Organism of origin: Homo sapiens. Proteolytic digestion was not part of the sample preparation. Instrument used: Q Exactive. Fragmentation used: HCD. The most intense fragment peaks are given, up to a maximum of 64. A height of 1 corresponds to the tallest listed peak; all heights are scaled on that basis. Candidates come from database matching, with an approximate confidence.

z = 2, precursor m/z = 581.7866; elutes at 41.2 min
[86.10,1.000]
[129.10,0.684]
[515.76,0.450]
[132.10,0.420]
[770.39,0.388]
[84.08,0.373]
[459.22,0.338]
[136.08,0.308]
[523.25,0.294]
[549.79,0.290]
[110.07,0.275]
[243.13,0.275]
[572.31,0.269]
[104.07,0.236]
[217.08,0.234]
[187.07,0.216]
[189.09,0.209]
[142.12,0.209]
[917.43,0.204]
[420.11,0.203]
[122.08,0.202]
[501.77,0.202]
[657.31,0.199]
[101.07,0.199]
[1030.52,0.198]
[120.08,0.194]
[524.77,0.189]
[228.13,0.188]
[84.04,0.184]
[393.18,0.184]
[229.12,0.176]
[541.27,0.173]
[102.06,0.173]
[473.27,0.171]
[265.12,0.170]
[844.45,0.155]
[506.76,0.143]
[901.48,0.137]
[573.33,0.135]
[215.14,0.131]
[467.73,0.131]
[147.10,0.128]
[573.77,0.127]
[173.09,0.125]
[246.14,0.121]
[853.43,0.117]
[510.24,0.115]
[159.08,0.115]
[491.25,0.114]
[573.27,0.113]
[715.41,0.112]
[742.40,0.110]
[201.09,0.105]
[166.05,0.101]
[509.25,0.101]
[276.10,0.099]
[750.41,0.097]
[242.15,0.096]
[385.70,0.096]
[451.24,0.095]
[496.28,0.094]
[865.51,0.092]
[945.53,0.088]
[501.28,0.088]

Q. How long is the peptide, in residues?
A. Residue count: 9.

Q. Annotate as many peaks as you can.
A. {"246.14": "y2", "393.18": "y3", "217.08": "b2", "510.24": "b4", "657.31": "b5", "770.39": "b6", "385.70": "b6^2+", "917.43": "b7", "459.22": "b7^2+", "523.25": "b8^2+", "228.13": "y2-H2O", "229.12": "y2-NH3", "853.43": "b7-CH4SO", "189.09": "a2", "742.40": "a6", "549.79": "p-CH4SO^2+", "573.27": "p-NH3^2+", "84.04": "imm. E-H2O", "86.10": "imm. L/I", "101.07": "imm. Q", "102.06": "imm. E", "110.07": "imm. H", "120.08": "imm. F", "573.77": "p-NH3^2+ isotope"}

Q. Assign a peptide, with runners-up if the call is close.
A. SERHFIM[Oxidation]QV
Match confidence: secure, 99%

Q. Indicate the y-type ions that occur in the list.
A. y2 and y3.

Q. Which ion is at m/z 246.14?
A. Assignment for m/z 246.14: y2, i.e. the last 2 residues (QV), charge 1+.

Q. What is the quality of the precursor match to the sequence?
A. Computed m/z 581.7873, giving -1.2 ppm error.

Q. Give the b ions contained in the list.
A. b2, b4, b5, b6, b7 and b8.